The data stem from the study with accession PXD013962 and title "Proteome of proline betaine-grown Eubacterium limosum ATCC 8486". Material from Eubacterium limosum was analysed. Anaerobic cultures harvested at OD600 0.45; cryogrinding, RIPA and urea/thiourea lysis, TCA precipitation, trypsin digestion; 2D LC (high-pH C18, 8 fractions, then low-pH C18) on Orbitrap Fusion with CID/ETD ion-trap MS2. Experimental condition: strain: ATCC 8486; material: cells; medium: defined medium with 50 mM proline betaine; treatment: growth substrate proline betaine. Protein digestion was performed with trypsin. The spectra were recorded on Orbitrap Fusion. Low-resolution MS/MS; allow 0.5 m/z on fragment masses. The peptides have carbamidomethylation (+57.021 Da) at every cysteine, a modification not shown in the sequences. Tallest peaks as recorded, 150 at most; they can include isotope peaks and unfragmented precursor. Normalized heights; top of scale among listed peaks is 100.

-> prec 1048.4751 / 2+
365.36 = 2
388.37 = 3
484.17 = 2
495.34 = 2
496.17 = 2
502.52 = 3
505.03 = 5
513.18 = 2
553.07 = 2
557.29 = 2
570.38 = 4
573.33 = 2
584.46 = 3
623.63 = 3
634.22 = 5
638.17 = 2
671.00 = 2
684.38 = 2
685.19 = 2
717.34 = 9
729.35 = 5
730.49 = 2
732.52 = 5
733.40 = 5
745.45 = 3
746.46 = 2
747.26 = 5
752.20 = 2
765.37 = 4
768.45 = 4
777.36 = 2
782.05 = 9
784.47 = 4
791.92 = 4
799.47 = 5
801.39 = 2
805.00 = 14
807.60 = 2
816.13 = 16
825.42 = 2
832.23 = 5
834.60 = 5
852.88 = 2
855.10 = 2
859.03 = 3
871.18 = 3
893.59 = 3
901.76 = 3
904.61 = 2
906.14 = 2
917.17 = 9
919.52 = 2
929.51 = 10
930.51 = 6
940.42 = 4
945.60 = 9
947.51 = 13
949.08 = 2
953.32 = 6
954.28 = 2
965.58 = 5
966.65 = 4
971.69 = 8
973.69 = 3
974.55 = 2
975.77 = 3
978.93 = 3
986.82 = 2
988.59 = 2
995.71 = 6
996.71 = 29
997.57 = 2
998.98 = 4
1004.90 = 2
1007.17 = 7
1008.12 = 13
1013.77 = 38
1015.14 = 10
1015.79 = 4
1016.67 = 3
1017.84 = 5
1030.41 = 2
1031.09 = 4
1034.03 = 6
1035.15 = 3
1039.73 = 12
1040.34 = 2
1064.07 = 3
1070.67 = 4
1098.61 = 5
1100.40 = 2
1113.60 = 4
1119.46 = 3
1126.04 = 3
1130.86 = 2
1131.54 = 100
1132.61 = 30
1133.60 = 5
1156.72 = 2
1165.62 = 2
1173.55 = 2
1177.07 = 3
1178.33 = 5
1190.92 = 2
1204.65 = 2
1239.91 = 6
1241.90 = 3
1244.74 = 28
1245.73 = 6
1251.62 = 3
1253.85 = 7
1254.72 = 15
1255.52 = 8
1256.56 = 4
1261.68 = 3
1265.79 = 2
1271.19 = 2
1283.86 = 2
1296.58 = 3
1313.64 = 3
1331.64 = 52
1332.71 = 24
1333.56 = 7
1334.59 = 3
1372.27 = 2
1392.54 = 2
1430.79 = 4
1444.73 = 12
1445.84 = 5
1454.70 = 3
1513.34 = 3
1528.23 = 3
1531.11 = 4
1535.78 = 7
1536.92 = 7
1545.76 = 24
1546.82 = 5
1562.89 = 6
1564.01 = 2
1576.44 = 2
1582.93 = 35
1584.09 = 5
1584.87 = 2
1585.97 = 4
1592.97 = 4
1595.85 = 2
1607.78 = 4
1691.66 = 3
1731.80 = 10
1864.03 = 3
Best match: GMAAGYTISLPSDDSQHMSK, confident
Modified residues: none
Calculated mass: 2094.9350 Da
Error: +0.3 ppm
Matched intensity: 39%
Cleavages seen: 7 of 19
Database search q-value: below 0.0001
Species: Eubacterium limosum
Precursor neutral mass: 2094.936 Da
Peak annotations: y6+ at 717.34, y10+ at 1131.54, y11+ at 1244.74, y12+ at 1331.64, y13+ at 1444.73, y14+ at 1545.76, b8+ at 765.37, b10+ at 965.58, b17+ at 1731.80, y8-H2O+ at 929.51, y10-H2O+ at 1113.60, y12-H2O+ at 1313.64, y18-H2O++ at 945.60, b7-H2O+ at 634.22, y8+ or b10-H2O+ at 947.51, p-H2O++ at 1039.73, y10+ 13C at 1132.61, y11+ 13C at 1245.73, y12+ 13C at 1332.71, y13+ 13C at 1445.84, y14+ 13C at 1546.82